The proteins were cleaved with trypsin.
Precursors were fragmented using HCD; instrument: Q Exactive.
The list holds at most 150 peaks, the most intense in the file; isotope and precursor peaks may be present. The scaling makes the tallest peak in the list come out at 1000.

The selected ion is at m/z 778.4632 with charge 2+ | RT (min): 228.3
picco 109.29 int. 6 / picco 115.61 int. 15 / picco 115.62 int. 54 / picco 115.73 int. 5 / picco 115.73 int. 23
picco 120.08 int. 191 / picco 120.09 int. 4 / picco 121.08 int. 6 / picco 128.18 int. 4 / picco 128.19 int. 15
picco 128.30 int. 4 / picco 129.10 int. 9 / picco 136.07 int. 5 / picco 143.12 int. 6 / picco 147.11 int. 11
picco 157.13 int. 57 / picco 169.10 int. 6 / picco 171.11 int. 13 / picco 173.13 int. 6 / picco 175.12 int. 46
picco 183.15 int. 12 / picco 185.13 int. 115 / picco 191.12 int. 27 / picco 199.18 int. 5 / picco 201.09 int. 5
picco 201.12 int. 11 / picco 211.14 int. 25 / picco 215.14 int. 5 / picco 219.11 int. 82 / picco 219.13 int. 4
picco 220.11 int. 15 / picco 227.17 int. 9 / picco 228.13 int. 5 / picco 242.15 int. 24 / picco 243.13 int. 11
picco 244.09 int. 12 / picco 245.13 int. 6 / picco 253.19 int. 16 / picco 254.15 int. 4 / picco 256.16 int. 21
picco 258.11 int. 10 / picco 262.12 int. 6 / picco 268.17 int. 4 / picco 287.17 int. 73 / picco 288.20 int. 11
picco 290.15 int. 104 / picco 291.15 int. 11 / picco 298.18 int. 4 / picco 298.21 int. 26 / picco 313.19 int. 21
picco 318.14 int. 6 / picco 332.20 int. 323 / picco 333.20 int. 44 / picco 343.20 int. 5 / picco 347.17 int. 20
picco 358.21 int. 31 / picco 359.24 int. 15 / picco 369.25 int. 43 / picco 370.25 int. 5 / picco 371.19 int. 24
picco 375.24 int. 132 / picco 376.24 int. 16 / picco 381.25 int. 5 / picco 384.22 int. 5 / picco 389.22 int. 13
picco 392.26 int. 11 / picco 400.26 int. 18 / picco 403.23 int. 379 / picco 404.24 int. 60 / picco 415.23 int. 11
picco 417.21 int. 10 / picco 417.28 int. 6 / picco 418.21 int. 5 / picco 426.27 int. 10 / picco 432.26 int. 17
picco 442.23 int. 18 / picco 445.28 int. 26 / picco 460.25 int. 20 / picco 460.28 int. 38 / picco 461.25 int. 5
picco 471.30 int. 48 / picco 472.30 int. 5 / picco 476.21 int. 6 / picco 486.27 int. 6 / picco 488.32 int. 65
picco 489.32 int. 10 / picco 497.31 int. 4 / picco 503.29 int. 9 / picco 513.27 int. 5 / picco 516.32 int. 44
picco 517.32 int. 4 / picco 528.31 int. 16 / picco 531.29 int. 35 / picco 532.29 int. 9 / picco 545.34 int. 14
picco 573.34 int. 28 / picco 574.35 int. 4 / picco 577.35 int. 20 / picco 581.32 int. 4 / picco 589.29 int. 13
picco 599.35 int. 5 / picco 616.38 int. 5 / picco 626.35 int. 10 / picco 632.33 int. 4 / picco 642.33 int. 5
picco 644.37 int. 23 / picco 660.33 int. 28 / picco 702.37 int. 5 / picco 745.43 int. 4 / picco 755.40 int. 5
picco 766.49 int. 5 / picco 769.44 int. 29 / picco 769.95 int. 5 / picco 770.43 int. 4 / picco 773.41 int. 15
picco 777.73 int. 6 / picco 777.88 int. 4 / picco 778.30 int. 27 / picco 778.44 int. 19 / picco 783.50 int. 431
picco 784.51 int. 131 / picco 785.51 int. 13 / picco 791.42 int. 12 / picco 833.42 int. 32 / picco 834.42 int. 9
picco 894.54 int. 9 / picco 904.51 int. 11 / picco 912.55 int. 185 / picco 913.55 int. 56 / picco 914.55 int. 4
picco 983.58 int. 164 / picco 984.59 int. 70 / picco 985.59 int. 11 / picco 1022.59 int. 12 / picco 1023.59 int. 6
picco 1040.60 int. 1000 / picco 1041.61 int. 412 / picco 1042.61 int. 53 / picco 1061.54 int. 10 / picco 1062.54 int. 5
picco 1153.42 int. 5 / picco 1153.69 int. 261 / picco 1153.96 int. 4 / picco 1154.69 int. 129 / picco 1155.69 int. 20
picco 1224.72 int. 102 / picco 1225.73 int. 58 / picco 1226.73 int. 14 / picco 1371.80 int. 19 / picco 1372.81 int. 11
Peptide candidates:
#1 LAFAIGAEPLITALR (99%)
Modified residues: none; Precursor error: -1.0 ppm; Backbone bonds with an ion: 11 of 14; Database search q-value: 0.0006; Precursor neutral mass: 1554.912 Da
Marked peaks:
175.12 y1
288.20 y2
359.24 y3
460.28 y4
783.50 y7
392.26 y7(2+)
912.55 y8
983.58 y9
1040.60 y10
1153.69 y11
577.35 y11(2+)
1224.72 y12
1371.80 y13
185.13 b2
332.20 b3
403.23 b4
516.32 b5
644.37 b7
773.41 b8
894.54 y8-H2O
1022.59 y10-H2O
157.13 a2
375.24 a4
488.32 a5
616.38 a7
769.95 precursor-NH3(2+)
143.12 int IG-CO
171.11 int IG
183.15 int PL-CO
191.12 int AF-CO
199.18 int LI-CO
201.09 int AE
211.14 int PL
215.14 int IT
219.11 int AF
227.17 int LI
242.15 int AIG
258.11 int GAE
290.15 int AFA
313.19 int AIGA
371.19 int IGAE
389.22 int FAIG
120.08 imm(F)
121.08 imm(F) 13C
220.11 int AF 13C
291.15 int AFA 13C
333.20 b3 13C
376.24 a4 13C
404.24 b4 13C
489.32 a5 13C
517.32 b5 13C
784.51 y7 13C
785.51 y7 13C2
913.55 y8 13C
914.55 y8 13C2
984.59 y9 13C
985.59 y9 13C2
1041.61 y10 13C
1042.61 y10 13C2
1154.69 y11 13C
1155.69 y11 13C2
1225.73 y12 13C
1226.73 y12 13C2
1372.81 y13 13C